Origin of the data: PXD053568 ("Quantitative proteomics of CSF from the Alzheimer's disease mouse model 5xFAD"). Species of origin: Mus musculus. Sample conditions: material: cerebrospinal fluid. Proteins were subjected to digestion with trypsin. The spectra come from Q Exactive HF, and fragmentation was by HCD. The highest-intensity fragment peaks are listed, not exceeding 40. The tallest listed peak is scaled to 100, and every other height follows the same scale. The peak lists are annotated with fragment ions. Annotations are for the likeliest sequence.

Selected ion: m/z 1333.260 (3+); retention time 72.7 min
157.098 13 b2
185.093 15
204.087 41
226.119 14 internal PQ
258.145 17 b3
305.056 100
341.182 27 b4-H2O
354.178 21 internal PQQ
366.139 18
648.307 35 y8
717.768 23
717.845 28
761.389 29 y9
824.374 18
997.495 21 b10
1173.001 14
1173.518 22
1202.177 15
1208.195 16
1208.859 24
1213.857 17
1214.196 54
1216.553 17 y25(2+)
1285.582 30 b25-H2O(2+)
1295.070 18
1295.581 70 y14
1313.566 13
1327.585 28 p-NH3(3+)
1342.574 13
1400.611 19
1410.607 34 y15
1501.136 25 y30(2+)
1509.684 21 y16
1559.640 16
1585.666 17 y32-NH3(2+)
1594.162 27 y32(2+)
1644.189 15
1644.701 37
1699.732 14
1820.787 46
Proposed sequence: VGTTPQQVADSDDDHSEGGLVENHVDGTMNMLGGGSSAGR (prob. 0.90)
PTMs: none; Elemental formula: C159H253N51O66S2; Calculated mass: 3996.7450 Da; From protein: Insulin-like growth factor-binding protein 2 (Igfbp2, P47877); Location: 120-159; Protein's organism: Mus musculus; Observed mass: 3996.758 Da; Residues whose order the peaks leave open: V1-G2, T4-V8, A9-D10, S11-H15, S16-H24, G27-M31, G33-R40